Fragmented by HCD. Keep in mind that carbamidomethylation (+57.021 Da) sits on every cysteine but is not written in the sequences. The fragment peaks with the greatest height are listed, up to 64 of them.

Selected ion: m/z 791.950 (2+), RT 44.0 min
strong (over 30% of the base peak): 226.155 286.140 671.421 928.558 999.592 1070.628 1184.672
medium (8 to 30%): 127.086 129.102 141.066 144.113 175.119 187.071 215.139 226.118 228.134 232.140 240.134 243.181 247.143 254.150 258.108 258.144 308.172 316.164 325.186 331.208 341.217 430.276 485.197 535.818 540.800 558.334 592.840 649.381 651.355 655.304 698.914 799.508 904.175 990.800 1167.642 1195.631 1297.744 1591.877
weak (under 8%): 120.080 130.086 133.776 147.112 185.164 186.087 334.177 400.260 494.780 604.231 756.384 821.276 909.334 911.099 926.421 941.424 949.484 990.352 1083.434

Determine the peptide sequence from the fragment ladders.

The uncharged mass of the precursor at m/z 791.950 (2+) is 1581.885 Da.

Start at 19.018 (water plus a proton) and follow the y series from the C-terminus:
y1 175.119: +156.101 = R
y2 232.140: +57.021 = G
y3 331.208: +99.068 = V
y4 430.276: +99.068 = V
y5 558.334: +128.058 = Q
y6 671.421: +113.087 = L/I
y7 799.508: +128.087 = K
y8 928.558: +129.050 = E
y9 999.592: +71.034 = A
y10 1070.628: +71.036 = A
y11 1184.672: +114.044 = N
y12 1297.744: +113.072 = L/I
MH+ minus the last y ion: 285.15 = a gap, perhaps E + R, or V + W

With a proton (1.007) as the starting point, the b ladder from the N-terminus reads:
b? 187.071: +186.064 = a gap, perhaps W, or A + D, or E + G
b? 286.140: +99.069 = V

So far the sequence reads (186.064 Da)VLNAAEKLQVVGR, with masses in place of the unread parts. I and L are not distinguished.

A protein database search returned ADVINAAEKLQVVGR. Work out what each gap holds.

AD accounts for the 186.064 gap (calc. 186.064).
Its calculated mass is 1581.884 Da, and the precursor gives 1581.885.

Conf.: near certain
Marked peaks: 1184.672 -> y11; 286.140 -> b3; 1070.628 -> y10; 999.592 -> y9; 928.558 -> y8; 671.421 -> y6; 558.334 -> y5; 175.119 -> y1; 799.508 -> y7; 258.144 -> a3; 649.381 -> y12^2; 1297.744 -> y12; 232.140 -> y2; 187.071 -> b2; 535.818 -> y10^2; 1167.642 -> y11-NH3; 592.840 -> y11^2; 228.134 -> internal-IN; 331.208 -> y3; 698.914 -> y13^2; 430.276 -> y4; 341.217 -> internal-LQV; 400.260 -> y7^2; 186.087 -> internal-NA